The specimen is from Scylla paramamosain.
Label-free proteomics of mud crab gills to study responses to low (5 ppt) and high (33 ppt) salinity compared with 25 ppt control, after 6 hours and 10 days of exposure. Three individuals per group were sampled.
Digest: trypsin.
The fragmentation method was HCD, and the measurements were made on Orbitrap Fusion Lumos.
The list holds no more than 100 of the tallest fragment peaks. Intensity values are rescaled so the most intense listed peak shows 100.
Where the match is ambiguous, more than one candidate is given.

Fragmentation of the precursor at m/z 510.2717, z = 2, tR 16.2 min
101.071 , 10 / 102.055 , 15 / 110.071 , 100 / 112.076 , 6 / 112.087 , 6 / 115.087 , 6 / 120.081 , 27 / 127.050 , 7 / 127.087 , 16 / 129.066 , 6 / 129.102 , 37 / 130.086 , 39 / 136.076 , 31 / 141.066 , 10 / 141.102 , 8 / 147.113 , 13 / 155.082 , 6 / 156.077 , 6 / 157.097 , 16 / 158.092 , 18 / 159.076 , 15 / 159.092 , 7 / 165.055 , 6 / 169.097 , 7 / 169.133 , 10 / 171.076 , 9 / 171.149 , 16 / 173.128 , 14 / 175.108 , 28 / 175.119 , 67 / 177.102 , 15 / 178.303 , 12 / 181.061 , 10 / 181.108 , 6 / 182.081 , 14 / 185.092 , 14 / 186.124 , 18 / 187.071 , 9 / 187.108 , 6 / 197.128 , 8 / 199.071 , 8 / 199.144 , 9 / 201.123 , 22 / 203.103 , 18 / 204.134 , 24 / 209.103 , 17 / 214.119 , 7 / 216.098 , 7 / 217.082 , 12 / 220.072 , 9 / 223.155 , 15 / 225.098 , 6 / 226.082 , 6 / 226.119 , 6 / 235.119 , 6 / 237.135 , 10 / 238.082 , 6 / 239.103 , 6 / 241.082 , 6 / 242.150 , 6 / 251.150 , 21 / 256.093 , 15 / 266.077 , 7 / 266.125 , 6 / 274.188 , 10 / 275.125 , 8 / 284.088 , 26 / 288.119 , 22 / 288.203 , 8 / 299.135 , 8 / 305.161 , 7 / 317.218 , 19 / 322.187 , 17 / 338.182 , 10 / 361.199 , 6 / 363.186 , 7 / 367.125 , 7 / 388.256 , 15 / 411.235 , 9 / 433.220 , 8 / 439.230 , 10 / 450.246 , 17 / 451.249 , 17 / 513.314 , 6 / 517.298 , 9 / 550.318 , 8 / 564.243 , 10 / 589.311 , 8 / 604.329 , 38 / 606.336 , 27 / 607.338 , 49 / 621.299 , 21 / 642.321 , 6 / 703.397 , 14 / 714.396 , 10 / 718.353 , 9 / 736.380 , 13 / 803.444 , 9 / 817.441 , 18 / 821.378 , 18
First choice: TTNVSEALGK
Chance of being right: 99%
Modifications: none
Backbone bonds with an ion: 8 of 9
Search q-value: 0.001
What each peak is: y1 +K at 147.11; y2 +G at 204.13; y3 +L at 317.22; y4 +A at 388.26; y5 +E at 517.30; y6 +S at 604.33; y7 +V at 703.40; y8 +N at 817.44; b2 +TT at 203.10; y1-H2O at 129.10; y1-NH3 at 130.09; y2-H2O at 186.12; y2-NH3 at 187.11; b2-H2O at 185.09; b3-H2O at 299.14; a2 at 175.11; imm E at 102.06